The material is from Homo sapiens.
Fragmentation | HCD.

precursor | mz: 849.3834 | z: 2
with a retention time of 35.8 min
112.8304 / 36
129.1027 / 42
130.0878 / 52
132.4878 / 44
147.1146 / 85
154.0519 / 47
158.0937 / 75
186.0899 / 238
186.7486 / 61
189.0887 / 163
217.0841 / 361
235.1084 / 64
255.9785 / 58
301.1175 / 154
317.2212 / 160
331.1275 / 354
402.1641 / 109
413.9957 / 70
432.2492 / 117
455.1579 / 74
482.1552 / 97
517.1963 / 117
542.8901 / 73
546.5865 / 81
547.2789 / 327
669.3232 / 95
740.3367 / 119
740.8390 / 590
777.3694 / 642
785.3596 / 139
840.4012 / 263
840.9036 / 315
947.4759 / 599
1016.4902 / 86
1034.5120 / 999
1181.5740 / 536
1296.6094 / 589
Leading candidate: SENADFSGLTEDN[Deamidated]GLK [99%]
Mods: deamidation on N13
Chemical formula: C70H108N18O31
Theoretical neutral mass: 1696.7428 Da
Bond coverage: 11 of 15
From protein: Thyroxine-binding globulin (SERPINA7, P05543)
Organism: Homo sapiens
Order not shown by the fragments: S1-E2, G8-L9, T10-E11, G14-L15
Peak annotations: 147.1146 (y1), 317.2212 (y3), 432.2492 (y4), 547.2789 (y5), 777.3694 (y7), 947.4759 (y9), 1034.5120 (y10), 1181.5740 (y11), 1296.6094 (y12), 217.0841 (b2), 331.1275 (b3), 402.1641 (b4), 517.1963 (b5), 129.1027 (y1-18), 130.0878 (y1-17), 1016.4902 (y10-18), 189.0887 (a2), 158.0937 (int NA-28), 186.0899 (int NA), 235.1084 (int FS), 301.1175 (int NAD)